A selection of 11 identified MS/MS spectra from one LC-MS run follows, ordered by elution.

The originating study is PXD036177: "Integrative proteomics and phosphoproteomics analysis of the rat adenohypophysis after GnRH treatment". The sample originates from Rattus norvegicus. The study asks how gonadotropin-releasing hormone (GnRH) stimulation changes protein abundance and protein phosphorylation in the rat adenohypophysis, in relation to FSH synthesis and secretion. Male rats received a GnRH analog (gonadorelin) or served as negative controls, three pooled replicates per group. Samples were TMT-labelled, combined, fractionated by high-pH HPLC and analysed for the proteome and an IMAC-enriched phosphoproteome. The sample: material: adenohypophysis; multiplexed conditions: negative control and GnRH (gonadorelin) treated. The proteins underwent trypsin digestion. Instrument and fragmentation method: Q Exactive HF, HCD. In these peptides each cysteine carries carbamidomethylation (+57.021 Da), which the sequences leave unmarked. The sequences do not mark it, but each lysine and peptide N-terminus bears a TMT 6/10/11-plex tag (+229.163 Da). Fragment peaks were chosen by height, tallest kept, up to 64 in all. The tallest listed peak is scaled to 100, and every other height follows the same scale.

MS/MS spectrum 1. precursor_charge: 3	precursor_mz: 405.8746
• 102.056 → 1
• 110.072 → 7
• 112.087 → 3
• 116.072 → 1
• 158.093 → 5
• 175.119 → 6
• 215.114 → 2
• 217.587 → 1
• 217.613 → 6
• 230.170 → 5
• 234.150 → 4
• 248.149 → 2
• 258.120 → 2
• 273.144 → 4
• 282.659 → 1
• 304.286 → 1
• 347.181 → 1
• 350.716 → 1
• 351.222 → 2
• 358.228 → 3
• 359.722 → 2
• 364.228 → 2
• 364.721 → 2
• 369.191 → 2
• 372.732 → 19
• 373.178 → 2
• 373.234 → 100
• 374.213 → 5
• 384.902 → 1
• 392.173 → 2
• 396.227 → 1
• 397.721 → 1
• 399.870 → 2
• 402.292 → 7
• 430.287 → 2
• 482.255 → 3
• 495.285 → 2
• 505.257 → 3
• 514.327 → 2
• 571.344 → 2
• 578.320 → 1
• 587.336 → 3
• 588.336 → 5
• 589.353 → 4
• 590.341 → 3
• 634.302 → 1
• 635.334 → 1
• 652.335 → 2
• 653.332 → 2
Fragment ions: immonium E (102.06), immonium H (110.07), immonium R-NH3 (112.09), y1-NH3 (158.09), y1 (175.12), tag ion (230.17), b2^2 (248.15), b3-H2O^2 (282.66), b4-H2O^2 (347.18), b1 (358.23), y3 (392.17), precursor-H2O^3 (399.87), b2 (495.29), y4 (505.26), y5 (634.30)
Candidates:
- QHSELGCR: fairly high
PTMs: only the fixed ones

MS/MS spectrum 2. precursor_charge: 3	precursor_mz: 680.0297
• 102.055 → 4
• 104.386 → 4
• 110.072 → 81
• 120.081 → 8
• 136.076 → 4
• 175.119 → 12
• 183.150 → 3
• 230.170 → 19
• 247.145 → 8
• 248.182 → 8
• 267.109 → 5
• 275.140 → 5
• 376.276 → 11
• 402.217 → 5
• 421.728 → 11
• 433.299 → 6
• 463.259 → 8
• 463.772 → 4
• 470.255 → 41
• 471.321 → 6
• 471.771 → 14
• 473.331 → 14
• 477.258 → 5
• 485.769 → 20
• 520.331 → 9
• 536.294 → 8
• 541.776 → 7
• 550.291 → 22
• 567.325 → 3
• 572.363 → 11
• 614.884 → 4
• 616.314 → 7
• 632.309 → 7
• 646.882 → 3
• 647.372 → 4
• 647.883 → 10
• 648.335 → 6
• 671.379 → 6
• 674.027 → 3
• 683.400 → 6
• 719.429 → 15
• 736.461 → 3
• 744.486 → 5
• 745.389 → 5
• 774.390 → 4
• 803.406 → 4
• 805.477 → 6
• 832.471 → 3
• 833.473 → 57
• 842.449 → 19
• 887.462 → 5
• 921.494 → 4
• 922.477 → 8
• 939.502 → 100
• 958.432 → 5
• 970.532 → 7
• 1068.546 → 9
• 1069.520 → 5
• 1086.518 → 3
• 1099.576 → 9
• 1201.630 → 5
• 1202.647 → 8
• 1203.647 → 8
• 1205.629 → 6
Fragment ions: immonium E (102.06), immonium H (110.07), immonium F (120.08), y1 (175.12), tag ion (230.17), int(HE) (267.11), y7^2 (421.73), y8^2 (470.26), b7-NH3^2 (477.26), b7^2 (485.77), b8-NH3^2 (541.78), b8^2 (550.29), b4 (572.36), y5 (632.31), precursor-H2O^3 (674.03), b5 (719.43), a6 (805.48), b6 (833.47), y7 (842.45), y8-H2O (921.49), y8-NH3 (922.48), y8 (939.50), b7 (970.53), y9 (1068.55), b8 (1099.58)
Candidates:
- AGLTFNHEPPLSQNQR: high
PTMs: only the fixed ones

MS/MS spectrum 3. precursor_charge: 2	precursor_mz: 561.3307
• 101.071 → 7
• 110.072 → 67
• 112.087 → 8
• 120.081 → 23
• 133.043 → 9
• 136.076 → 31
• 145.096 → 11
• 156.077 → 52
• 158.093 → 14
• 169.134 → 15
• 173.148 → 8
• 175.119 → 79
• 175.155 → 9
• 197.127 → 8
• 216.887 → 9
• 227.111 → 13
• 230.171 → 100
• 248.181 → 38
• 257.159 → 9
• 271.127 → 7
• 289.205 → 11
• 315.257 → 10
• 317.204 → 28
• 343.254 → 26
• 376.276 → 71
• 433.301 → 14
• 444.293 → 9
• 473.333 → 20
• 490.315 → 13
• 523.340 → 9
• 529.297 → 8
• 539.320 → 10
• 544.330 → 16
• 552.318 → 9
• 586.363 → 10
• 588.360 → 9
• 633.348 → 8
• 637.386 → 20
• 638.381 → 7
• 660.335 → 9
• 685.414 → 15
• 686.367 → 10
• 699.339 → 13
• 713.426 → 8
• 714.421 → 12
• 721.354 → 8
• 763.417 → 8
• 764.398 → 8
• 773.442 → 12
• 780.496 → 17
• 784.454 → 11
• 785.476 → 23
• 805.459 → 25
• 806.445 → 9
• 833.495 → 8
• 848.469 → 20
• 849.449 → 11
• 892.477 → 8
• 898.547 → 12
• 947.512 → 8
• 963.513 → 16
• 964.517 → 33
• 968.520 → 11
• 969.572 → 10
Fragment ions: immonium R-NH3 (112.09), immonium Y (136.08), y1-NH3 (158.09), y1 (175.12), tag ion (230.17), y2-NH3 (257.16), a1 (289.21), b1 (317.20), b5 (685.41), y7 (805.46), b6 (848.47)
Candidates:
- SPLTGYVR: fairly high
PTMs: only the fixed ones | Source protein: High mobility group protein 20A (Hmg20a, A0A8I6ATE6) | Position in protein: 108-115

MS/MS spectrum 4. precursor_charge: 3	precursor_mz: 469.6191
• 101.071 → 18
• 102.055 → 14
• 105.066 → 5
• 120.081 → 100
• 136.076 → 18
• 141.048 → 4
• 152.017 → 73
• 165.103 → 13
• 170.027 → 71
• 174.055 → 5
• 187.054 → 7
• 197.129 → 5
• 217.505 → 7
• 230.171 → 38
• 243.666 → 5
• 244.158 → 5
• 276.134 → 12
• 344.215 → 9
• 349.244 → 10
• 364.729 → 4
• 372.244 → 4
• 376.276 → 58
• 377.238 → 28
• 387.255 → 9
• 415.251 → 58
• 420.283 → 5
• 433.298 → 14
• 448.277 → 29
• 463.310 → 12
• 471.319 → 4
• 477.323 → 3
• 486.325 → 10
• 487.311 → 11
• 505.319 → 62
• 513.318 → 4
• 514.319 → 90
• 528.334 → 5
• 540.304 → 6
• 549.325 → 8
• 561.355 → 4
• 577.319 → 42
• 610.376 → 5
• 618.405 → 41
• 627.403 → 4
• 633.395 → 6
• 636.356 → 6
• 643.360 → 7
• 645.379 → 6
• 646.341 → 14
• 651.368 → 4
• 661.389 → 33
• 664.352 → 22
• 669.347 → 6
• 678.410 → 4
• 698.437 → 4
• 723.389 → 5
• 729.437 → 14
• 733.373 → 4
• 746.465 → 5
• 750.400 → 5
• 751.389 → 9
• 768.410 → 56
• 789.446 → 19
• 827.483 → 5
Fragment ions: immonium Q (101.07), immonium E (102.06), immonium F (120.08), tag ion (230.17), y2-H2O^2 (244.16), int(FQ) (276.13), b1 (344.22), y4-H2O^2 (364.73), y1 (376.28), a2 (387.26), b2 (415.25), a3 (486.33), y2-H2O (487.31), y2 (505.32), b3 (514.32), y3 (618.41), a4 (633.40), b4 (661.39), y4-NH3 (729.44), y4 (746.47), b5 (789.45)
Candidates:
- NAVFQLEK: high
PTMs: only the fixed ones | Source protein: Ubiquitin-like modifier activating enzyme 6 (Uba6, A0ABK0LTY5) | Position in protein: 1087-1094

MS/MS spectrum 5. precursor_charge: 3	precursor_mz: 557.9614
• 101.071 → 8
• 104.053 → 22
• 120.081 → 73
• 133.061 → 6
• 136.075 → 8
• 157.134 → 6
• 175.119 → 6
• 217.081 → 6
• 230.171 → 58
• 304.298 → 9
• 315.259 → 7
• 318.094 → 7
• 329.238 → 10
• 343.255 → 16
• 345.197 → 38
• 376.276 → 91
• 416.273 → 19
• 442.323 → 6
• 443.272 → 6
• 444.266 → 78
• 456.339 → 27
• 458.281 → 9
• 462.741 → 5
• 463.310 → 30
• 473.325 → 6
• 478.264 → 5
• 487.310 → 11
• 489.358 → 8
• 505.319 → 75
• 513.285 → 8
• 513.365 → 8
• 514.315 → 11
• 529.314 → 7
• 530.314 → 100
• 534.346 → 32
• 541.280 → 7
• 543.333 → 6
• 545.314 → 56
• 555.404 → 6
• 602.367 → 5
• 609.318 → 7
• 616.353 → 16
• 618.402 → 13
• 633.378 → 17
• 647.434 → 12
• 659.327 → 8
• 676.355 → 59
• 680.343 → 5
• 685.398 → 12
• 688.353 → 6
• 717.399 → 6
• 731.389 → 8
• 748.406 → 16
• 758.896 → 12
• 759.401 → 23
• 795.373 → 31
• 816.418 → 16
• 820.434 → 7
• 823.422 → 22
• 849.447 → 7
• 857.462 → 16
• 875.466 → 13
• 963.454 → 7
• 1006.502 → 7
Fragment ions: immonium Q (101.07), immonium M (104.05), immonium F (120.08), tag ion (230.17), b1 (329.24), y1 (376.28), y2-H2O (487.31), y2 (505.32), b3 (545.31), y3-NH3 (616.35), y3 (633.38), b4 (676.36), y4 (748.41), b5 (823.42), y5 (849.45)
Candidates:
- VTDMFTDQEK: high
PTMs: only the fixed ones | Source protein: Coiled-coil domain-containing protein 90B, mitochondrial (Ccdc90b, Q4V897) | Position in protein: 177-186

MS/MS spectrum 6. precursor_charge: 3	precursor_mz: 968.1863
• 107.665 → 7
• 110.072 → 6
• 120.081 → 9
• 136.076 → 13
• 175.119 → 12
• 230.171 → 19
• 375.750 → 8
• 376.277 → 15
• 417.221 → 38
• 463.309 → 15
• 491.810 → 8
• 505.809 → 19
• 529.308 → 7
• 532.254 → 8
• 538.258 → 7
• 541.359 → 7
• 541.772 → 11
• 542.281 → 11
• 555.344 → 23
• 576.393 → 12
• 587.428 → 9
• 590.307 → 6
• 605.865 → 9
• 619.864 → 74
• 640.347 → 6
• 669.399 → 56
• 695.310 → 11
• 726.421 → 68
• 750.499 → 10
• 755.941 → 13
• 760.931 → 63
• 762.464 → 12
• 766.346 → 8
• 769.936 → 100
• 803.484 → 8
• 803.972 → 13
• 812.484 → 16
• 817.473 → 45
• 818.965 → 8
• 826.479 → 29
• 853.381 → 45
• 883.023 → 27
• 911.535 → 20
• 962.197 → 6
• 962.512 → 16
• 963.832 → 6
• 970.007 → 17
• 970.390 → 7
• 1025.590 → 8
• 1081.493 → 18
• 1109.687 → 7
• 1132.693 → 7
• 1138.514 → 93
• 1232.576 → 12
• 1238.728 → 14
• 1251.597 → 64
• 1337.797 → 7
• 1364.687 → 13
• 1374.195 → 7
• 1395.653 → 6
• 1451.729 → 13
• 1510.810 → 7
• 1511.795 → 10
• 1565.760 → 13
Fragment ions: immonium Y (136.08), y1 (175.12), tag ion (230.17), b2^2 (375.75), y3 (417.22), b4^2 (505.81), y4 (532.25), b5^2 (555.34), b1 (587.43), b6^2 (619.86), b7^2 (669.40), y5 (695.31), b8^2 (726.42), b2 (750.50), b9-H2O^2 (760.93), y6 (766.35), b9^2 (769.94), b10-H2O^2 (817.47), b10^2 (826.48), y7 (853.38), b11^2 (883.02), b12^2 (911.54), precursor-NH3^3 (962.51), b14^2 (1025.59), y9 (1081.49), b5 (1109.69), y10 (1138.51), b6 (1238.73), y11 (1251.60), b7 (1337.80), y12 (1364.69), y13 (1451.73), y14 (1565.76)
Candidates:
- KYPYVEVNSILGIDSAYDQNR: high
PTMs: only the fixed ones

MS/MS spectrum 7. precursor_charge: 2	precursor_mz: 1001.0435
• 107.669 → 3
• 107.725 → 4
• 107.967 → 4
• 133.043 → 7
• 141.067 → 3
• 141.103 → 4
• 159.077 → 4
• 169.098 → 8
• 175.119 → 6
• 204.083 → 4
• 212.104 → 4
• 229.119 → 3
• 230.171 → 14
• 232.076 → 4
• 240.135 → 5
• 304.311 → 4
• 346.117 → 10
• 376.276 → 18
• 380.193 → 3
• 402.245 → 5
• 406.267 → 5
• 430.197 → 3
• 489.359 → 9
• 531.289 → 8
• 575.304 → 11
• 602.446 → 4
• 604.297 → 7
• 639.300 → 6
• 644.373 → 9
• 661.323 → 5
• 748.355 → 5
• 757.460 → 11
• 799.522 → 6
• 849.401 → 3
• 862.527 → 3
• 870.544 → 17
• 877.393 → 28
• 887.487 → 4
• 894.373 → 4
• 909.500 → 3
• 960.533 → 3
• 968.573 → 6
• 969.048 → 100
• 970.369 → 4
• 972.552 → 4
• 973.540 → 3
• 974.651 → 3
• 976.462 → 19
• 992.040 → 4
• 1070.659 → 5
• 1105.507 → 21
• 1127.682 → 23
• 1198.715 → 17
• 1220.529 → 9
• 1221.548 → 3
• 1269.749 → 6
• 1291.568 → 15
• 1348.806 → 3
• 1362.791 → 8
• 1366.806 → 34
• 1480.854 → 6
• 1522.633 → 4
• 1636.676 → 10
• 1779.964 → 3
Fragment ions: tag ion (230.17), y1 (376.28), y2 (489.36), b3-CH4SO (575.30), y3 (602.45), b3 (639.30), y10-H2O^2 (644.37), precursor-CH4SO^2 (969.05), y7 (974.65), precursor-H2O^2 (992.04), y11 (1362.79)
Candidates:
- M(ox)FDGEMASLTAILK: fairly high
PTMs: oxidation on M1 | Source protein: protein-ribulosamine 3-kinase (Fn3krp, F7F739) | Position in protein: 577-590

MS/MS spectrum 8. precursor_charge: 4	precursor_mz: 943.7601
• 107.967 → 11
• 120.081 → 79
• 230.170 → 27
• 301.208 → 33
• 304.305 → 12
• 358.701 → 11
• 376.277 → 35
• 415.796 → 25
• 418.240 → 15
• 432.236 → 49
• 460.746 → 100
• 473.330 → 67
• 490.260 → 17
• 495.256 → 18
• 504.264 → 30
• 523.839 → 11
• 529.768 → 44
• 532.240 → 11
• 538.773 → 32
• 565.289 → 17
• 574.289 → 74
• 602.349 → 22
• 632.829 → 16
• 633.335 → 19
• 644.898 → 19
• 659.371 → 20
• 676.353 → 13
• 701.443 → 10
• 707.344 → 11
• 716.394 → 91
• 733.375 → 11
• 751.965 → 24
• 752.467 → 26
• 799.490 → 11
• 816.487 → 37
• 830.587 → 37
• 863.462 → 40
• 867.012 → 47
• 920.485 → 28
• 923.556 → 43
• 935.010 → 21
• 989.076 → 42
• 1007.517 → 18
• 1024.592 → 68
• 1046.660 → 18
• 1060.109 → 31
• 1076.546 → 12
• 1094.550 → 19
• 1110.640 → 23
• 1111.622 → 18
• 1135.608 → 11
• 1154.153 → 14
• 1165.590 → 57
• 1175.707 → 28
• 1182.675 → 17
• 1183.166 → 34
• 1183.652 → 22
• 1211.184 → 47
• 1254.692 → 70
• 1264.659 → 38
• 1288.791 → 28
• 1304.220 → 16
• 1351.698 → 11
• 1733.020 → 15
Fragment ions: immonium F (120.08), tag ion (230.17), b1 (301.21), y1 (376.28), y3^2 (415.80), y2 (473.33), y5^2 (523.84), b4 (602.35), y7^2 (644.90), b5 (659.37), y8^2 (701.44), b6 (716.39), y9^2 (751.97), y9^2+i (752.47), y10^2 (816.49), y3 (830.59), b7 (863.46), y11^2 (867.01), b8 (920.49), y12^2 (923.56), y13^2 (989.08), b9 (1007.52), y14^2 (1024.59), y5 (1046.66), y15^2 (1060.11), b10-H2O (1076.55), b10 (1094.55), y16^2 (1110.64), y17^2 (1154.15), b11 (1165.59), y6 (1175.71), y18^2 (1182.68), y19^2 (1211.18), y20^2 (1254.69), b12 (1264.66), y7 (1288.79), y21^2 (1304.22), b13 (1351.70), y11 (1733.02)
Candidates:
- APGFGGFGSSAVSGGSTAAMITETIIETDKPK: high
PTMs: only the fixed ones | Source protein: Coatomer subunit delta (Arcn1, Q66H80) | Position in protein: 180-211

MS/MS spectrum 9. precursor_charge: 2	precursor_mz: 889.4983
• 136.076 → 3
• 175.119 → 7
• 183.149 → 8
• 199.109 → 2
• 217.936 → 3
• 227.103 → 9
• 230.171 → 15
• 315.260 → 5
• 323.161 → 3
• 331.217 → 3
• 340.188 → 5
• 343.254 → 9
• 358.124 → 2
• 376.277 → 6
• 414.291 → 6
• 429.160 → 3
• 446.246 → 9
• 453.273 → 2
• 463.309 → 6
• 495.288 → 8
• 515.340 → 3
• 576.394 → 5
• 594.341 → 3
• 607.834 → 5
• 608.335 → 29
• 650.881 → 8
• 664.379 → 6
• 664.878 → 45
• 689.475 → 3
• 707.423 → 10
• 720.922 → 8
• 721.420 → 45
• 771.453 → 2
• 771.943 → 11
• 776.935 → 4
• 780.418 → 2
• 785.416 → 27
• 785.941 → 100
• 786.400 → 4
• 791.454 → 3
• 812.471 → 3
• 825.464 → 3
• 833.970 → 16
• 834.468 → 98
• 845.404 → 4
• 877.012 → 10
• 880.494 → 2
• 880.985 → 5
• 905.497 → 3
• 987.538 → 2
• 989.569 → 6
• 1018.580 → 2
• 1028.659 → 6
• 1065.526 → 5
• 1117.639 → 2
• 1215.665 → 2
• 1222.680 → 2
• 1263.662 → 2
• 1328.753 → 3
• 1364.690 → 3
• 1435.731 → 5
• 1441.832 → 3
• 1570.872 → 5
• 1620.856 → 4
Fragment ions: y1 (175.12), tag ion (230.17), a1 (315.26), b1 (343.25), b2 (414.29), b3 (515.34), b5 (791.45), precursor-H2O^2 (880.49), precursor-NH3^2 (880.99), b6 (905.50), y8 (987.54), b7 (1018.58), b8 (1117.64), y10 (1263.66), y11 (1364.69), y12 (1435.73)
Candidates:
- IATFENIVCVLNR: fairly high
PTMs: only the fixed ones | Source protein: TNF receptor-associated factor (Traf2, B5DFH7) | Position in protein: 292-304

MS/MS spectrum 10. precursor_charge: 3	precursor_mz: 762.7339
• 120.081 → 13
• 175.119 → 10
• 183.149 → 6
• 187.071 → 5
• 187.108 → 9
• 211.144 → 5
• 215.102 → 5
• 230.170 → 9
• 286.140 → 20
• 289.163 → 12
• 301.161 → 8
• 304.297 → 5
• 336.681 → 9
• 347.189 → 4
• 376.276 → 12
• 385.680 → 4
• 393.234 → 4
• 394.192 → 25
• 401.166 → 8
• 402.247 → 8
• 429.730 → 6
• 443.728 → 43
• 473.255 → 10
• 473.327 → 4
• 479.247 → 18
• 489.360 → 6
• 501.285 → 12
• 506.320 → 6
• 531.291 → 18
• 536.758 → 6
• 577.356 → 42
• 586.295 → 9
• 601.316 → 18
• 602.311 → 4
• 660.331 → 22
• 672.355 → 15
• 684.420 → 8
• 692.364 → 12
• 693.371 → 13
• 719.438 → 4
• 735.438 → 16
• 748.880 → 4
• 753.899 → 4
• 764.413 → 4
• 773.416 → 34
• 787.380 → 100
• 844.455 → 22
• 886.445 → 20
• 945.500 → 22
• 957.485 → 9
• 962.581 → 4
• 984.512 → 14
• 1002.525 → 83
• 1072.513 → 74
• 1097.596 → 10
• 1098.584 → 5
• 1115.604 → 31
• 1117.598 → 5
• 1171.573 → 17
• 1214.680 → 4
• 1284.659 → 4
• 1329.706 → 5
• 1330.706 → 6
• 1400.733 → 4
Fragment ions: y1 (175.12), int(AD) (187.07), int(DV-CO) (187.11), int(DV) (215.10), tag ion (230.17), int(ADV) (286.14), y2 (289.16), int(DVAD) (401.17), y3 (402.25), b3 (473.26), y4 (531.29), b4 (601.32), y5 (660.33), b5 (672.36), y13-NH3^2 (692.36), y6 (773.42), b6 (787.38), y7 (844.46), b7 (886.45), y8 (945.50), b8 (957.49), y9-H2O (984.51), y9 (1002.53), b9 (1072.51), y10-H2O (1097.60), y10-NH3 (1098.58), y10 (1115.60), b10 (1171.57), y11 (1214.68), b11 (1284.66), y12 (1329.71), y12+i (1330.71), y13 (1400.73)
Candidates:
- GADQADVADVLGTALEELNR: high
PTMs: only the fixed ones | Source protein: Hexosyltransferase (Chpf, F7F860) | Position in protein: 412-431

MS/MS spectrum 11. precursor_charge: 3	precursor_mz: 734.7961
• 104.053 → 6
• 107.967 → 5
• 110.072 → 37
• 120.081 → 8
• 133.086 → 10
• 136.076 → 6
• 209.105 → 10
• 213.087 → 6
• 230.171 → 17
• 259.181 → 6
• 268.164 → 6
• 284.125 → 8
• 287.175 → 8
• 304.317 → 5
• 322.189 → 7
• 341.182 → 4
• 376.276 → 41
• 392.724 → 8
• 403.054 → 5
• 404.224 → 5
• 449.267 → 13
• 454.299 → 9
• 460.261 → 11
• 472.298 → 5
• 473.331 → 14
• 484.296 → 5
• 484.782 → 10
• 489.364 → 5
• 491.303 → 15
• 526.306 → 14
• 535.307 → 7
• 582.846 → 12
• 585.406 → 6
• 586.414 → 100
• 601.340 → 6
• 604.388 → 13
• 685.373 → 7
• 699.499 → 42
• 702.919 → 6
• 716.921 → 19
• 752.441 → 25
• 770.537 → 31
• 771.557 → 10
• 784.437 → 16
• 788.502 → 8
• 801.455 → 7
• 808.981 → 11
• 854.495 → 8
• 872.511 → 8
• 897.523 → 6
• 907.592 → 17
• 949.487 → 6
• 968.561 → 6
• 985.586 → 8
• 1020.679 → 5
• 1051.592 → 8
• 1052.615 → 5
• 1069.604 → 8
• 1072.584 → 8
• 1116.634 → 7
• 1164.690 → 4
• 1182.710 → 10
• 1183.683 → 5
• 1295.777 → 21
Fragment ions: immonium H (110.07), int(HA) (209.11), tag ion (230.17), int(LHA) (322.19), y1 (376.28), y6^2 (454.30), b2 (460.26), y2 (489.36), y3 (586.41), b4 (685.37), y4 (699.50), b11^2 (716.92), b12^2 (752.44), y5 (770.54), b5 (784.44), b13^2 (808.98), b6 (897.52), y6 (907.59), b7 (968.56), y7 (1020.68), b8-H2O (1051.59), b8 (1069.60), b9-H2O (1164.69), b10 (1295.78)
Candidates:
- TEPQVLATLLHALPLK: high
PTMs: only the fixed ones | Source protein: Importin 4 (Predicted), isoform CRA_b (Ipo4, A6KH24) | Position in protein: 977-992